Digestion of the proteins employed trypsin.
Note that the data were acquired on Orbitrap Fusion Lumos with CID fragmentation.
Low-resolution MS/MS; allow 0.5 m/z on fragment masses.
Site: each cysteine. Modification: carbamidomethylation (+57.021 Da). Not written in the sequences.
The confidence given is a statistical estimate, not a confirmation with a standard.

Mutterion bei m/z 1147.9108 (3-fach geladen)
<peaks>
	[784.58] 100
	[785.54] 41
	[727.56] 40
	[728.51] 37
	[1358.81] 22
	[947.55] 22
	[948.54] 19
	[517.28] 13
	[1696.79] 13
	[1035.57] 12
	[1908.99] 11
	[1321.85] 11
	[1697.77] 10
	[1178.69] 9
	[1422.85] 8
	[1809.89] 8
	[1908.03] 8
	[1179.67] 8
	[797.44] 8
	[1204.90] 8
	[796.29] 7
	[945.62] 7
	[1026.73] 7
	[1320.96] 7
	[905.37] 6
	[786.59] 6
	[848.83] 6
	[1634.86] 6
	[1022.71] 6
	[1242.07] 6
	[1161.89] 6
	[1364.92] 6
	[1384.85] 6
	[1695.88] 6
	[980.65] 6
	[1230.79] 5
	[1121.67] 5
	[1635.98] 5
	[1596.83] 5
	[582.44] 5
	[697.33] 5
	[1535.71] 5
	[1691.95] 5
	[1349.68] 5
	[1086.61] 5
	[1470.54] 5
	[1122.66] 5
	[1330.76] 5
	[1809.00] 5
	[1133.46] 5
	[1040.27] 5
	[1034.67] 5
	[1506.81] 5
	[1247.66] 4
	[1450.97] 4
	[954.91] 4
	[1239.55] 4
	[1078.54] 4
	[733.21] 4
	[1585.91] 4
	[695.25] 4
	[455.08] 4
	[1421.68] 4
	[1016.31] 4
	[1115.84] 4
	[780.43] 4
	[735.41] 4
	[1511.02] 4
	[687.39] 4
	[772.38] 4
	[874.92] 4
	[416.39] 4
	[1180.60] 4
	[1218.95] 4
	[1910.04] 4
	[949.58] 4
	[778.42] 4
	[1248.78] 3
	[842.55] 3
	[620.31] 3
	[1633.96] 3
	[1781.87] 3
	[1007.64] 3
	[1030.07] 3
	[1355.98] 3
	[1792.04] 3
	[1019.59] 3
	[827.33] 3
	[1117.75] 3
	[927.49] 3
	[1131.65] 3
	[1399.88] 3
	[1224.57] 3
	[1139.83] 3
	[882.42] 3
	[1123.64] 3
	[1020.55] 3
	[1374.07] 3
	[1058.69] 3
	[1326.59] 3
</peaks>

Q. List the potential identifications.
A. EIPDLEVDDPTGDAEVLVLGWGSSYGPITAAVR (0.99)

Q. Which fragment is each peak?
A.
- y4, 416.39
- y5, 517.28
- b6, 697.33
- y7, 727.56
- y8, 784.58
- y8 13C, 785.54
- y9, 947.55
- y10, 1034.67
- y11, 1121.67
- y12, 1178.69
- y12 13C, 1179.67
- b11, 1224.57
- b15, 1596.83
- y16, 1633.96
- b16, 1695.88
- b17, 1809.00
- b18, 1908.03
- b18 13C, 1908.99

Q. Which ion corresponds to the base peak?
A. That's y8 at m/z 784.58, in other words the last 8 residues (GPITAAVR), charge 1+.